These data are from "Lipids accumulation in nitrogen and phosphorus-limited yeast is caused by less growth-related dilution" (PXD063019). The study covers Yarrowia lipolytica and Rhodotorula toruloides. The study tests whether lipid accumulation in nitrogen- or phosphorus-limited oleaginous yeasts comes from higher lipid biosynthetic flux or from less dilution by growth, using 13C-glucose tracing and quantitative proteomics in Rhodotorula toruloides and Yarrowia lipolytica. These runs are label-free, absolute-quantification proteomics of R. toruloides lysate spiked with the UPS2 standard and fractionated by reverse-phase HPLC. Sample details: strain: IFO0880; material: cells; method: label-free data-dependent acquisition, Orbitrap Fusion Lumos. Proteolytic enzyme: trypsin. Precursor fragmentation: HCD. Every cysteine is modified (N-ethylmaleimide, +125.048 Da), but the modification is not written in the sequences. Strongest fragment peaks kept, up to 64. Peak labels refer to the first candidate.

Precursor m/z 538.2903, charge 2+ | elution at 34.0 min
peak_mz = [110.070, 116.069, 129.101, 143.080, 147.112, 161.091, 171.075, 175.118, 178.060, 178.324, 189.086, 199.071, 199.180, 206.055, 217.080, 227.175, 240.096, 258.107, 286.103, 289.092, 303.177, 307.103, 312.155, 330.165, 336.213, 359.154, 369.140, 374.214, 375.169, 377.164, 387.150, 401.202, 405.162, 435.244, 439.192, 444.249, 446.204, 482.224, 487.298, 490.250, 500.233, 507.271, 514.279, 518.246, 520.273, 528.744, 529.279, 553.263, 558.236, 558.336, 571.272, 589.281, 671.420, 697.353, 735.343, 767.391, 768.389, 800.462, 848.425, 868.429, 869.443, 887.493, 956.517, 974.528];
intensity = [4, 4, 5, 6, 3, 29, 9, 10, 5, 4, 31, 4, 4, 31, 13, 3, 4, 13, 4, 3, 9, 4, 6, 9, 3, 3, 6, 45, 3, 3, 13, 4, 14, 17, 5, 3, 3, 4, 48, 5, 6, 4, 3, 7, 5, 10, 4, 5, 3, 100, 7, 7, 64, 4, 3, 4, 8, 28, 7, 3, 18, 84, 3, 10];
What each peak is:
175.118 → y1
303.177 → y2
374.214 → y3
487.298 → y4
558.336 → y5
671.420 → y6
336.213 → y6^2+
800.462 → y7
887.493 → y8
444.249 → y8^2+
974.528 → y9
189.086 → b2
405.162 → b4
518.246 → b5
589.281 → b6
435.244 → y8-18^2+
956.517 → y9-18
171.075 → b2-18
258.107 → b3-18
387.150 → b4-18
500.233 → b5-18
571.272 → b6-18
161.091 → a2
377.164 → a4
490.250 → a5
199.071 → SE-18 internal
217.080 → SE internal
312.155 → SEL-18 internal
330.165 → SEL internal
401.202 → SELA internal
Shortlist:
* TSSELAIAQR - 0.99
Mods: none | Precursor error: -0.8 ppm | Intensity explained: 76% | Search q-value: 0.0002 | Neutral mass: 1074.566 Da | Stretches of unproven order: none